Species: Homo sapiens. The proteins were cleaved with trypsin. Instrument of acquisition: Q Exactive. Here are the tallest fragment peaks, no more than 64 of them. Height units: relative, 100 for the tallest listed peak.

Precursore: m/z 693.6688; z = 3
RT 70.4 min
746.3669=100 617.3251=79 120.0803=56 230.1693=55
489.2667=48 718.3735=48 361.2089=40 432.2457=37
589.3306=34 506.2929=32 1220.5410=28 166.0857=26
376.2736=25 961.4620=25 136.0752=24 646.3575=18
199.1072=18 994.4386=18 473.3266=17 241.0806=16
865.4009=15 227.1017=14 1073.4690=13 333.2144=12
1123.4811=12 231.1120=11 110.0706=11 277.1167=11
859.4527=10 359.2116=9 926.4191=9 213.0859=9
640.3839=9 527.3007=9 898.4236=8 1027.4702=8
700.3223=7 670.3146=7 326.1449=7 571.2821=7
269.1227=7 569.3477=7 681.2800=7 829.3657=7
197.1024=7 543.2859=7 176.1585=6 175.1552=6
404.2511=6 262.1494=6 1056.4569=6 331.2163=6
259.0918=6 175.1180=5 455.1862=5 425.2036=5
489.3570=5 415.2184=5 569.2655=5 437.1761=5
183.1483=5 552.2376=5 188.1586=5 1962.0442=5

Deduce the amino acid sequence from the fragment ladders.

The precursor appears at m/z 693.6688 with charge 3+; its neutral mass is 2077.985 Da.

From the C-terminus, the y series, with water plus one proton (19.018) as its origin:
y1 166.0857: +147.0679 = F
y? 865.4009: +699.3152 = an open gap
y? 994.4386: +129.0377 = E
y? 1123.4811: +129.0425 = E
y? 1220.5410: +97.0599 = P
Last y -> MH+ (whole peptide): 858.45 = an open gap

b ladder, read from the N-terminal end, beginning with a proton (1.007):
b1 361.2089: +360.2016 = M with the terminal +229.16
b2 432.2457: +71.0368 = A
b3 489.2667: +57.0210 = G
b4 617.3251: +128.0584 = Q
b5 746.3669: +129.0418 = E
b6 859.4527: +113.0858 = L/I

These singly charged ions give only part of the sequence: [+229.1629]-MAGQELPEE{699.3152}F. Each L may be isoleucine.

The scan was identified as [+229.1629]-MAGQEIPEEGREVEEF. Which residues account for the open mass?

699.3152 Da is GREVEE, whose residues add up to 699.319.
Whole peptide: calculated 2077.983 Da, measured 2077.985.

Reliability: 0.99
Peaks accounted for:
| m/z | ion |
|---|---|
| 120.0803 | immonium F |
| 166.0857 | y1 |
| 199.1072 | PE-CO internal |
| 227.1017 | PE internal |
| 230.1693 | tag ion |
| 241.0806 | EE-H2O internal |
| 259.0918 | EE internal |
| 277.1167 | y2-H2O |
| 333.2144 | a1 |
| 361.2089 | b1 |
| 404.2511 | a2 |
| 432.2457 | b2 |
| 489.2667 | b3 |
| 569.2655 | PEEGR internal |
| 589.3306 | a4 |
| 617.3251 | b4 |
| 718.3735 | a5 |
| 746.3669 | b5 |
| 859.4527 | b6 |
| 865.4009 | y7 |
| 994.4386 | y8 |
| 1123.4811 | y9 |
| 1220.5410 | y10 |